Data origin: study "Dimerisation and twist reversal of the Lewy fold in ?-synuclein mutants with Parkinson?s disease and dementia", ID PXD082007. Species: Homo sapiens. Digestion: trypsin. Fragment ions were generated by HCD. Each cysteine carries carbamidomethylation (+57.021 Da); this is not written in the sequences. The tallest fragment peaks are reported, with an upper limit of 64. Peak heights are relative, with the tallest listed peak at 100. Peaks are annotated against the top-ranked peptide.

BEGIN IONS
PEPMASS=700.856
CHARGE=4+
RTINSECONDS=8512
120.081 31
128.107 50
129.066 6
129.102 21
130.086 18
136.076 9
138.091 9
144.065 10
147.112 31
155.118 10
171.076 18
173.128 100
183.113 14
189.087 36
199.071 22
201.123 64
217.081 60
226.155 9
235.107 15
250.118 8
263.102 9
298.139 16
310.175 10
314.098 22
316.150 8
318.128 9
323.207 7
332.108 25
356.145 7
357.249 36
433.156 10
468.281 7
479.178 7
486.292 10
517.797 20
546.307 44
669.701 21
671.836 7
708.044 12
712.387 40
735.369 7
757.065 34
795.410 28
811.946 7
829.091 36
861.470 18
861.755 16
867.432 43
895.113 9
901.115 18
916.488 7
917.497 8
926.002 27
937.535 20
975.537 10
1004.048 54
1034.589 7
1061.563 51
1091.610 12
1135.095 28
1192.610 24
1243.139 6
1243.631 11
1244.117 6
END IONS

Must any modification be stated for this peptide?
None.

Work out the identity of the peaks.
120.081 imm. F, 129.102 y1-H2O, 130.086 y1-NH3, 147.112 y1, 173.128 a2, 183.113 b2-H2O, 189.087 internal TD-CO, 199.071 internal TD-H2O, 201.123 b2, 217.081 internal TD, 226.155 internal PK, 235.107 internal DF-CO, 263.102 internal DF, 298.139 b3-H2O, 314.098 internal DTD-H2O, 316.150 b3, 318.128 internal TDT, 323.207 internal PPK, 332.108 internal DTD, 356.145 internal PEE, 357.249 y3, 433.156 internal TDTD, 468.281 y4-H2O, 479.178 internal DTDF, 486.292 y4, 517.797 y9^2, 546.307 y10^2, 669.701 y18^3, 708.044 y19^3, 712.387 y6, 757.065 y20^3, 795.410 y21^3, 811.946 y14^2, 829.091 y22^3, 867.432 y23^3, 901.115 y24^3, 917.497 y16-NH3^2, 926.002 y16^2, 937.535 y8, 975.537 y17^2, 1004.048 y18^2, 1034.589 y9, 1061.563 y19^2, 1091.610 y10, 1135.095 y20^2, 1192.610 y21^2, 1243.139 y22^2, 1243.631 y22^2 isotope

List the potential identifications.
VTDTDFDGVEVRVFEGPPKPEEPLK - confident

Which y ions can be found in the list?
y1, y3, y4, y6, y8, y9, y10, y14, y16, y17, y18, y19, y20, y21, y22, y23 and y24.

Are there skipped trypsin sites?
Missed sites: 1, after R12.

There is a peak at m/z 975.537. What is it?
Peak m/z 975.537 -> y17^2: the last 17 residues (VEVRVFEGPPKPEEPLK), charge 2+.